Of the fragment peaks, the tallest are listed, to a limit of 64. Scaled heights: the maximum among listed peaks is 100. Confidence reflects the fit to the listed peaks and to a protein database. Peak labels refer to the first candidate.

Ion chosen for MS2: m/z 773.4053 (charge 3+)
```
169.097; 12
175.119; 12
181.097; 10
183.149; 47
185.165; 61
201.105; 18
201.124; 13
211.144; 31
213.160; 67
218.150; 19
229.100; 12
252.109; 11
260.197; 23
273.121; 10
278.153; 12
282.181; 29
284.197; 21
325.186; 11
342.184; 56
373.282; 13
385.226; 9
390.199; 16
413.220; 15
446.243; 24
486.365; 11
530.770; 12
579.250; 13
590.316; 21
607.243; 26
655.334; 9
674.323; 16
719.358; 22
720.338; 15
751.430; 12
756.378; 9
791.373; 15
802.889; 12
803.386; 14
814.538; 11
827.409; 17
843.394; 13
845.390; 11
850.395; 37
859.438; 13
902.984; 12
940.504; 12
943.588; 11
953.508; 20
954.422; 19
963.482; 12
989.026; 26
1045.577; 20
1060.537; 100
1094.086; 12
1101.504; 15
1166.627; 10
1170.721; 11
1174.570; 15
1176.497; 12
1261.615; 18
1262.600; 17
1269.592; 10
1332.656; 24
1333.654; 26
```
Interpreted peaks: 260.197 y2; 373.282 y3; 486.365 y4; 814.538 y7; 943.588 y8; 1170.721 y10; 751.430 y13²⁺; 902.984 y16²⁺; 953.508 y17²⁺; 989.026 y18²⁺; 1045.577 y19²⁺; 1094.086 y20²⁺; 229.100 b2; 342.184 b3; 413.220 b4; 954.422 b9; 803.386 b15²⁺; 201.105 a2; 385.226 a4; 282.181 int PLA
Peptide call: MPLATSTDHGHNLQ(deam)TVQLLIK [medium]; MPLATSTDHGHN(deam)LQTVQLLIK [very low]
Protein: Spectrin beta chain, non-erythrocytic 1 (Sptbn1, Q62261)
Residues: 1505-1525
Precursor neutral mass: 2317.194 Da

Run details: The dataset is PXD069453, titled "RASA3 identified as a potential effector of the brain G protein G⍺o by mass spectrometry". The biological source of the sample is Mus musculus. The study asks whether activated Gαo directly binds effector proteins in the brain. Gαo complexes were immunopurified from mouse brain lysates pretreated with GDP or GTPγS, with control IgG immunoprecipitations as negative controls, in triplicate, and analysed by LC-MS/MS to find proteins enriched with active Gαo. Experimental condition: material: whole brain lysate immunoprecipitate; treatment: anti-Gαo IP, GTPγS; dose: 100 µM nucleotide; extract: gel plug in-gel tryptic digest. Proteins were digested with trypsin. Run on Q Exactive Plus.